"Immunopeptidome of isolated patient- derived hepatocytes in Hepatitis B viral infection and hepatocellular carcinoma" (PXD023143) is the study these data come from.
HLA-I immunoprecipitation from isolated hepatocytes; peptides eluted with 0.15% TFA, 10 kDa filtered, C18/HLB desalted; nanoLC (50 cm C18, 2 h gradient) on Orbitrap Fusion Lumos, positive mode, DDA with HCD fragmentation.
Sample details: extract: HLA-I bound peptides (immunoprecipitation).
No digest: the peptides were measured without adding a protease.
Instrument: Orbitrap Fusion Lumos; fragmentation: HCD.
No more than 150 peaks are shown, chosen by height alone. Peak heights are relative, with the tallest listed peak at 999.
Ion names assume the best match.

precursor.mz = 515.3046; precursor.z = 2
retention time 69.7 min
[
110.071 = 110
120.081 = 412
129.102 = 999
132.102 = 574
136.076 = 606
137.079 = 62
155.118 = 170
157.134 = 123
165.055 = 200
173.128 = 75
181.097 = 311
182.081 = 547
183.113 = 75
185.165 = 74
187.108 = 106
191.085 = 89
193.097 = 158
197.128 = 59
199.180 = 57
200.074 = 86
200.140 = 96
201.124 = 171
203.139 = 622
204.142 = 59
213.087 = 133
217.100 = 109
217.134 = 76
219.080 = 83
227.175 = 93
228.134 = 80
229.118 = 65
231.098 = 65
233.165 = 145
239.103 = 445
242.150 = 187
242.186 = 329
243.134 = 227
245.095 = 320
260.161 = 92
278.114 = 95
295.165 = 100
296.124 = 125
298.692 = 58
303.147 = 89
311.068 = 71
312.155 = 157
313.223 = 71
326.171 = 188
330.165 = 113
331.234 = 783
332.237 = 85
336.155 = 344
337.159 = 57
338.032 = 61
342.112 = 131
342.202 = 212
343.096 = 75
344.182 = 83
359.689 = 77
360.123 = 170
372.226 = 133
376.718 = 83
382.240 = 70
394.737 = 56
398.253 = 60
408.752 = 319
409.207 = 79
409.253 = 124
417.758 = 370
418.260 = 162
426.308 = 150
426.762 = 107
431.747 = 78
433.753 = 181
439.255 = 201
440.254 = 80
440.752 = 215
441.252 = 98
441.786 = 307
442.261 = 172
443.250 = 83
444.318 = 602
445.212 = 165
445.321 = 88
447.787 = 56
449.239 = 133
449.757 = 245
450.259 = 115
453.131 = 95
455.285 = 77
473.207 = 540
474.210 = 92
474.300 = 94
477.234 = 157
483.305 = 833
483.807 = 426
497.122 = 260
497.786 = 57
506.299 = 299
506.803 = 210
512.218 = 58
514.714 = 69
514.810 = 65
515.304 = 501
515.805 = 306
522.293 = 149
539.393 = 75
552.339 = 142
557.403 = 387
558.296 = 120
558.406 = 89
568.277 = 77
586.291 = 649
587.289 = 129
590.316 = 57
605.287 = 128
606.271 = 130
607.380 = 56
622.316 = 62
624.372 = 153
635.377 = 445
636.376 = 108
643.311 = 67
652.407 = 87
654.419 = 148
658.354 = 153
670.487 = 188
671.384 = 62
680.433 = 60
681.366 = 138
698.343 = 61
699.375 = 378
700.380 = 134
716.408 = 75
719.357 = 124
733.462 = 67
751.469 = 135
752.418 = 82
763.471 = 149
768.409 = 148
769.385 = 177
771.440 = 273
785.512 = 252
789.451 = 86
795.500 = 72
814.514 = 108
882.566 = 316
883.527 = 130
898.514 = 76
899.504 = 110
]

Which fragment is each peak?
132.102 y(1) +L | 203.139 y(2) +A | 331.234 y(3) +K | 444.318 y(4) +I | 557.403 y(5) +I | 670.487 y(6) +I | 785.512 y(7) +D | 882.566 y(8) +P | 441.786 y(8)++ | 245.095 b(2) +M(+15.99)P | 360.123 b(3) +D | 473.207 b(4) +I | 586.291 b(5) +I | 699.375 b(6) +I | 898.514 b(8) +KA | 449.757 b(8)++ | 313.223 y(3)-H2O | 426.308 y(4)-H2O | 181.097 b(2)-CH4SO | 296.124 b(3)-CH4SO | 342.112 b(3)-H2O | 409.207 b(4)-CH4SO | 522.293 b(5)-CH4SO | 568.277 b(5)-H2O | 635.377 b(6)-CH4SO | 681.366 b(6)-H2O | 763.471 b(7)-CH4SO | 440.752 b(8)-H2O++ | 217.100 a(2) | 445.212 a(4) | 558.296 a(5) | 671.384 a(6) | 483.305 precursor-CH4SO++ | 506.299 precursor-H2O++ | 515.304 precursor++ | 326.171 internal PDI | 342.202 internal DII | 439.255 internal PDII | 455.285 internal DIII | 552.339 internal PDIII | 680.433 internal PDIIIK | 204.142 y(2) isotope | 332.237 y(3) isotope | 440.254 internal PDII isotope | 441.252 b(8)-H2O++ isotope | 445.321 y(4) isotope | 450.259 b(8)++ isotope | 474.210 b(4) isotope | 483.807 precursor-CH4SO++ isotope | 506.803 precursor-H2O++ isotope | 515.805 precursor++ isotope | 558.406 y(5) isotope | 587.289 b(5) isotope | 636.376 b(6)-CH4SO isotope | 700.380 b(6) isotope

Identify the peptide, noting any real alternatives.
M(+15.99)PDIIIKAL
Probability correct: 0.99
Could also be: n/a

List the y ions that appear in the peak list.
y1, y2, y3, y4, y5, y6, y7 and y8.

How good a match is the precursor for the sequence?
Error in ppm: +0.6 (calculated m/z 515.3043).

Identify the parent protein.
Tuberin (TSC2, P49815), residues 815 to 823.

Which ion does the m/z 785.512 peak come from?
m/z 785.512 is due to y(7), that is, the last 7 residues (DIIIKAL), charge 1+.